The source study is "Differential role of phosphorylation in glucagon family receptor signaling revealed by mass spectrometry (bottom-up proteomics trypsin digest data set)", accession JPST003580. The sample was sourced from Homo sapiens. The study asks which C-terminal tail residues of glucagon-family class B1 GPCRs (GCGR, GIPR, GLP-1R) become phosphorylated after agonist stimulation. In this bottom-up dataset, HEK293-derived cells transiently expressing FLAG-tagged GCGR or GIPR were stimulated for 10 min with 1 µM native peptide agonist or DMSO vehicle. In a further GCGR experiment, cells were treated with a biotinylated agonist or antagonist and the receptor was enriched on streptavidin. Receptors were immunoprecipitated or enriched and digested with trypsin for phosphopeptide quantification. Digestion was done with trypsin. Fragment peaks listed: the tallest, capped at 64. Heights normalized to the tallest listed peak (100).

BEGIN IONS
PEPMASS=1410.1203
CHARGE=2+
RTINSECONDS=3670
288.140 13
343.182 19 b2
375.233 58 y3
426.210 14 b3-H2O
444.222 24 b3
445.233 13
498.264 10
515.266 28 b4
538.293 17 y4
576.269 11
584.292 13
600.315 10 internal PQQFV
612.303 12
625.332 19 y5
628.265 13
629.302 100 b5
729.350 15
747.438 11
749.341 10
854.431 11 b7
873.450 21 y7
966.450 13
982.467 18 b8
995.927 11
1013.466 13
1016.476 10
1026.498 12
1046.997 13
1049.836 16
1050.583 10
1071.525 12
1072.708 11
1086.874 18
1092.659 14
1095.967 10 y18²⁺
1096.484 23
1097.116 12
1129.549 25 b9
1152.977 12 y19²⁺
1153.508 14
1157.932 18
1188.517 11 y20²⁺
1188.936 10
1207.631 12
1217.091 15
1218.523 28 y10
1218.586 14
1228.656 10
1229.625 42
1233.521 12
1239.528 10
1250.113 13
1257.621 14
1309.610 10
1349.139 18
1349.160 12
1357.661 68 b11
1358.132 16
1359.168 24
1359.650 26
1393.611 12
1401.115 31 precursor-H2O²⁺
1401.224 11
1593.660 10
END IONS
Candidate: (cam)-VWTANPQQFVEDEDDDTFSYTVR
Match confidence: fair
Observed mass: 2818.226 Da